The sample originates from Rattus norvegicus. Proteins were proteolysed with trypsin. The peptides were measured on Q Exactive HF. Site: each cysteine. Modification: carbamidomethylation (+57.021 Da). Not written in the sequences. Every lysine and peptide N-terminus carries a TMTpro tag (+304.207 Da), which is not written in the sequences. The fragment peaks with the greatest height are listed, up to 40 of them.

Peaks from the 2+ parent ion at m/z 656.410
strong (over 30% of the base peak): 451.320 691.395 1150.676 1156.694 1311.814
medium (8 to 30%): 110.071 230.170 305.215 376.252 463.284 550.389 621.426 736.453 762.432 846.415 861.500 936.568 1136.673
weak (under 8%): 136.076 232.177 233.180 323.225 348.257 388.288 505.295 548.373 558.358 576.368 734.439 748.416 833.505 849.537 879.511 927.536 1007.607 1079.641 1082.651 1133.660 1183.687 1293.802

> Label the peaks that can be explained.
{"y1": 451.320, "y2": 550.389, "y3": 621.426, "y4": 736.453, "y5": 849.537, "y6": 936.568, "b1": 376.252, "b2": 463.284, "b3": 576.368, "b4": 691.395, "b5": 762.432, "b6": 861.500, "b3-H2O": 558.358, "a1": 348.257, "a3": 548.373, "a5": 734.439, "a6": 833.505, "parent": 1311.814, "tag ion": 305.215}

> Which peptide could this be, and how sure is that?
ASIDAVK (0.99)

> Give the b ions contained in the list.
b1, b2, b3, b4, b5 and b6.